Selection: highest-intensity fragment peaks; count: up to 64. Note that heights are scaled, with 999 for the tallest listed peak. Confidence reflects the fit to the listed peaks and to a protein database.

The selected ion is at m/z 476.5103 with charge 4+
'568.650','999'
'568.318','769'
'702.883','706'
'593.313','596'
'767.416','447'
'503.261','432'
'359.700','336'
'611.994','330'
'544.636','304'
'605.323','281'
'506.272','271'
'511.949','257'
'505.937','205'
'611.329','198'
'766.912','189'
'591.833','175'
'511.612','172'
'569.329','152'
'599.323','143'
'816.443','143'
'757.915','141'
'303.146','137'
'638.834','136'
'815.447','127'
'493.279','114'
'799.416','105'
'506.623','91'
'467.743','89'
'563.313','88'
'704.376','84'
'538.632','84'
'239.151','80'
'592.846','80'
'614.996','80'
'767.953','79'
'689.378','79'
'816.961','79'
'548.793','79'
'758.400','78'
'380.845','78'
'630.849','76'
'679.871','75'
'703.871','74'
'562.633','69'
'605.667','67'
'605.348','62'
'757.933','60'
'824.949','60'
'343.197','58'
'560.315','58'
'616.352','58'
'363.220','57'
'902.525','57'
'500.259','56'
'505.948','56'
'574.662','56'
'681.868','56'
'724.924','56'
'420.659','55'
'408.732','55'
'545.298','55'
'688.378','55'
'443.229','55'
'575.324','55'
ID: AEAVQKSRTVDSKSLFH
Match confidence: 0.99
Next best: n/a
Theoretical neutral mass: 1901.9959 Da
Precursor error: +8.5 ppm
Explained intensity: 54%
Backbone bonds with an ion: 9 of 16
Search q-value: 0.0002
Source protein: Carbamoyl-phosphate synthase [ammonia], mitochondrial (Cps1, Q8C196)
Protein positions: 1474-1490
Protein's organism: Mus musculus
Order taken from the database: S7-D11, S12-K13, S14-L15, F16-H17
Interpreted peaks: 303.15 y2 | 359.70 y6^2 | 503.26 y4 | 511.61 y13^3 | 511.95 y13^3 isotope | 544.64 y14^3 | 568.32 y15^3 | 568.65 y15^3 isotope | 593.31 b11^2 | 611.33 y16^3 | 638.83 y11^2 | 702.88 y12^2 | 757.92 y13-H2O^2 | 758.40 y13-NH3^2 | 766.91 y13^2 | 816.44 y14^2

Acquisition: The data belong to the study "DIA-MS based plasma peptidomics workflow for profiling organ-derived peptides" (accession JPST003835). The origin of the sample is Mus musculus. Sample conditions: material: liver; extract: endogenous peptide extract. Was there a digestion step? No, the peptides were measured without protease treatment. Instrument for these spectra: timsTOF HT.